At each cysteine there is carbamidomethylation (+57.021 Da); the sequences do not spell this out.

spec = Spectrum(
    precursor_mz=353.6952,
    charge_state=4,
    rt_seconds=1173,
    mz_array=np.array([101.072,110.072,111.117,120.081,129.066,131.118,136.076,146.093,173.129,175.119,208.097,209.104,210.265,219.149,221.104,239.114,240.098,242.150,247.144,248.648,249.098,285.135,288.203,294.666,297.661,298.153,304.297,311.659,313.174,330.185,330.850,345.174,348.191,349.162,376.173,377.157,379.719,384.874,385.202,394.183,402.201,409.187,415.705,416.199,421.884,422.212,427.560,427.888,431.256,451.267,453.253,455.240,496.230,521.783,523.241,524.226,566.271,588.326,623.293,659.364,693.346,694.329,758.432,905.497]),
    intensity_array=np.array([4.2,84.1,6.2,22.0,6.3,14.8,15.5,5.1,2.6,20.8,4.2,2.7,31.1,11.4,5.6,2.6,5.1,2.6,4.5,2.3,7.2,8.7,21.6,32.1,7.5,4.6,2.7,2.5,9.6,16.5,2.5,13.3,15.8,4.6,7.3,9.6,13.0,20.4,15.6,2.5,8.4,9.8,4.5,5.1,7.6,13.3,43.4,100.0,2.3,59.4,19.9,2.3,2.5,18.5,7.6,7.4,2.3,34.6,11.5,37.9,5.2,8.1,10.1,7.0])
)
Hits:
- LQQHFVAHYLR 0.99
Modifications: none
Elemental formula: C66H98N20O15
Precursor mass error: -0.3 ppm
Bonds covered: 9 of 10
Protein: Unconventional myosin-XIX (MYO19, Q96H55)
Residues: 438-448
Order taken from the database: L1-Q2
Peak annotations:
ion	m/z
immonium H	110.072
y3	451.267
y5	659.364
y4	588.326
y4++	294.666
immonium F	120.081
y2	288.203
y1	175.119
y7++	453.253
y8++	521.783
y5++	330.185
y8+++	348.191
immonium Y	136.076
y6++	379.719
int FV-CO	219.149
y6	758.432
int HF	285.135
y7	905.497
int FV	247.144
immonium Q	101.072
int AH	209.104
b2	242.150
int QQH	394.183
int HFVA	455.240

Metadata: Sample species: Homo sapiens. Experimental condition: strain: U2OS; material: cells; method: Q Exactive HF; fraction: F6. The digestion used trypsin. Peptide fragmentation: HCD.